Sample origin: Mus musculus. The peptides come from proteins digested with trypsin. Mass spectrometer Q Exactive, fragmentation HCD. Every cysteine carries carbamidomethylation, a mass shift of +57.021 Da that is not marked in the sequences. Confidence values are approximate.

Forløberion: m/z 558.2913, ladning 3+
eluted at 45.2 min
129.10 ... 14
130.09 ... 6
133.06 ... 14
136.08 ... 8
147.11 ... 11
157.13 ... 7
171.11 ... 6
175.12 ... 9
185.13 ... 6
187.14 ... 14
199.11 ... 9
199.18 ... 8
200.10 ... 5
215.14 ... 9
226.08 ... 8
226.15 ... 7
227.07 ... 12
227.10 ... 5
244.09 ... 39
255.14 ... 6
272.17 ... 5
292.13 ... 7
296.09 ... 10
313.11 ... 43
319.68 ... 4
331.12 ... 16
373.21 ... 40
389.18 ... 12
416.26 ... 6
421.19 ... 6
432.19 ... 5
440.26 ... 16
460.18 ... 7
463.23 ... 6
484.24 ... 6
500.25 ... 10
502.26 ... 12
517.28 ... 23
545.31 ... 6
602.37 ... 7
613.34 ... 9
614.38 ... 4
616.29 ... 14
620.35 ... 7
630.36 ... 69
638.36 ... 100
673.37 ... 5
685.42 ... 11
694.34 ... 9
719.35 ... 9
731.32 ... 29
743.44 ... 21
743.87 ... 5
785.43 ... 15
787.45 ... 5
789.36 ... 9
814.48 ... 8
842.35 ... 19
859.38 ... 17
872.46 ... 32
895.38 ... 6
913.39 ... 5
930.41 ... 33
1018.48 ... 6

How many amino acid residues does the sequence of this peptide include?
The peptide is 14 residues long.

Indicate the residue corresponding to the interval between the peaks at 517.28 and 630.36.
Gap: 113.08 | Match: leucine or isoleucine (L/I) | Residue mass: 113.08

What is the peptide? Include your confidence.
KPYQLIAQDNEPEK, near certain, 99%

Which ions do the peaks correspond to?
y1-H2O	129.10
y1-NH3	130.09
immonium Y	136.08
y1	147.11
b2	226.15
y3	373.21
int PYQ	389.18
y7-H2O++	421.19
y4-H2O	484.24
b4-NH3	500.25
int PYQL	502.26
b4	517.28
a5	602.37
b5-NH3	613.34
y5	616.29
b5	630.36
y6	731.32
b6	743.44
b7	814.48
y7-NH3	842.35
y7	859.38
y8-NH3	913.39
y8	930.41

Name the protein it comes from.
Excitatory amino acid transporter 1 (Slc1a3, P56564), residues 521 to 534.

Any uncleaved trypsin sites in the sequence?
None present.

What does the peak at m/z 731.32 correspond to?
Peak m/z 731.32 -> y6: the last 6 residues (DNEPEK), charge 1+.

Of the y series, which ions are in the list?
y1, y3, y5, y6, y7 and y8.